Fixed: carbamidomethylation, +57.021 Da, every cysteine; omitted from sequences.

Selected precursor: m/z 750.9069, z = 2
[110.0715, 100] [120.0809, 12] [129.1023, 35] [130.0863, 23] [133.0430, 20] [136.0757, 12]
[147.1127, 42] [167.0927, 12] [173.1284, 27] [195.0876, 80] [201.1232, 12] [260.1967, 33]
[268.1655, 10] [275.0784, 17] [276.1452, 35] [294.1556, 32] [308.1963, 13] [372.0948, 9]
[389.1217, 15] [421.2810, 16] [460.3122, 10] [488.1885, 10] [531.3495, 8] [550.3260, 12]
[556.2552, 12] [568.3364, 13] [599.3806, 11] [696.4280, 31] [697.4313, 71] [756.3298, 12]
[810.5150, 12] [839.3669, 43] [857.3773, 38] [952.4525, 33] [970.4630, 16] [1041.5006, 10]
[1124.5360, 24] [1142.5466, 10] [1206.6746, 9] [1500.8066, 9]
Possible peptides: {"HGVFDEATIATVLK": "99%"}
Mods: none; Molecular formula: C68H109N17O21; Precursor mass error: +0.6 ppm; Share of listed intensity explained: 70%; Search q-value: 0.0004; Precursor neutral mass: 1499.799 Da; Order not fixed by the main ion series: H1-G2, F4-D5, E6-A7
Marked peaks:
110.0715  imm H
195.0876  b2
839.3669  b8-H2O
147.1127  y1
857.3773  b8
276.1452  b3-H2O
129.1023  y1-H2O
260.1967  y2
952.4525  b9-H2O
294.1556  b3
173.1284  internal TV-CO
1124.5360  b11-H2O
130.0863  y1-NH3
970.4630  b9
201.1232  internal TV
756.3298  b7
556.2552  b5
120.0809  imm F
167.0927  a2
460.3122  y4
1041.5006  b10
1142.5466  b11
1500.8066  parent
531.3495  y5

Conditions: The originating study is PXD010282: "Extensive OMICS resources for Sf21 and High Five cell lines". Species listed for the study: Spodoptera frugiperda and Trichoplusia ni. Conditions of this sample: strain: Sf21; material: cells; extract: tryptic peptides, high pH reversed-phase prefractionated; method: MaxQuant Andromeda peak list, HCD FTMS. Enzymatic digestion was performed using trypsin. These are deconvoluted peaks, so an ion of higher charge, the precursor included, can appear at its 1+ m/z.